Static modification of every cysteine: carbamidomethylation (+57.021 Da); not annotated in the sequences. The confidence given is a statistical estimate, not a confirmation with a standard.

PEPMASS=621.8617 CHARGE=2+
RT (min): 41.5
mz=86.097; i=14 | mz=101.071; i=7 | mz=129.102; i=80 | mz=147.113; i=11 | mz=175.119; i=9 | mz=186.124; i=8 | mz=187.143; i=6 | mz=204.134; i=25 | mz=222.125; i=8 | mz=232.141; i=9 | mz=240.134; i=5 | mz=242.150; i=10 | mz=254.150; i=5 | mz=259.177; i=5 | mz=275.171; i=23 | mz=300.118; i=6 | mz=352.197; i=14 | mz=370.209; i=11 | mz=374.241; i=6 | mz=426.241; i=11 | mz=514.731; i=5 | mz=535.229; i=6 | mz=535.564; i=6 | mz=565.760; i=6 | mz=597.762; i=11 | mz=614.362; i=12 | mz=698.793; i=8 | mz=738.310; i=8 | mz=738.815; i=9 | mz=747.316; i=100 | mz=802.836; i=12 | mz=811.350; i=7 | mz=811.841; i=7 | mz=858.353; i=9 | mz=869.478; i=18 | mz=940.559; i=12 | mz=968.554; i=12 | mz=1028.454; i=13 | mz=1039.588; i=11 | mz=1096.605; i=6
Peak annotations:
ion	m/z
y1 +K	147.113
y2 +G	204.134
y3 +A	275.171
y4 +V	374.241
b6	614.362
b9 +PSA	869.478
b10 +V	968.554
b11 +A	1039.588
b12 +G	1096.605
y1-H2O	129.102
y2-H2O	186.124
b4-H2O	426.241
a10	940.559
internal-AVA	242.150
Best hit: SRTVVAPSAVAGK
Posterior probability: 90%
Modified residues: none
Chemical formula: C53H95N17O17
Theoretical neutral mass: 1241.7092 Da
Share of listed intensity explained: 44%
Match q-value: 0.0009
From protein: NADH dehydrogenase [ubiquinone] 1 beta subcomplex subunit 11, mitochondrial (NDUFB11, Q9NX14)
Protein's organism: Homo sapiens
Cleavage: one end was not made by the enzyme
Residues whose order the peaks leave open: S1-A6, P7-A9

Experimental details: Species listed for the study: Homo sapiens and Mus musculus. The proteins had been digested by trypsin. Recorded on Q Exactive.